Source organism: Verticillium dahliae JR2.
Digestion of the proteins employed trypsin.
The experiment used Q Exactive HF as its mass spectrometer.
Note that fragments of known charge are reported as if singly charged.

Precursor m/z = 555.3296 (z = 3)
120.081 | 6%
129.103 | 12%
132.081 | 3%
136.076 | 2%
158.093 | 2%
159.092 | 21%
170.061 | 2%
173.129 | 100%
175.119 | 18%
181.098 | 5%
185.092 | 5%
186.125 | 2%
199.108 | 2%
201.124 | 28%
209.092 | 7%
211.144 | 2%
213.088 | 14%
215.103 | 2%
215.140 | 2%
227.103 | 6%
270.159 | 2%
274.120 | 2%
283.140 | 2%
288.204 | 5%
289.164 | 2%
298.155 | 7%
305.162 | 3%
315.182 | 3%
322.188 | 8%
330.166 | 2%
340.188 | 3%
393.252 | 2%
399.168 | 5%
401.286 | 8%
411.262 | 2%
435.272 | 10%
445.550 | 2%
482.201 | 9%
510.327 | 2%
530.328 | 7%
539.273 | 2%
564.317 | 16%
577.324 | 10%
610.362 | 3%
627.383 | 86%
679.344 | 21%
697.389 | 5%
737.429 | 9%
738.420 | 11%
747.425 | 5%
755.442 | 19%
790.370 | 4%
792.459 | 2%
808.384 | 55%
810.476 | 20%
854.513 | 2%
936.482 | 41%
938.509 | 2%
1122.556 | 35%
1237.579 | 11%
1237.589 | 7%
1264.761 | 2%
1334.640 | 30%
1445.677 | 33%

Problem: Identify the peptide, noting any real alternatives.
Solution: VN(deam)GKPLSLVQPEILR
How sure: firm

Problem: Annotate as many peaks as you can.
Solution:
y1	175.119
y2	288.204
y3	401.286
y4	530.328
y5	627.383
y6	755.442
y7	854.513
y11	1264.761
b2	215.103
b6	610.362
b7	697.389
b8	810.476
y1-NH3	158.093
y6-H2O	737.429
y6-NH3	738.420
b7-H2O++	340.188
b8-H2O	792.459
internal PLSL	411.262
internal PLSLV	510.327

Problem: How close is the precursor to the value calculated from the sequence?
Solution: We calculate m/z 555.3296, so the error is +0.1 ppm.

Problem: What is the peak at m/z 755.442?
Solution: The ion y6 accounts for m/z 755.442: the last 6 residues (QPEILR), charge 1+.

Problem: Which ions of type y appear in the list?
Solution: y1, y2, y3, y4, y5, y6, y7 and y11.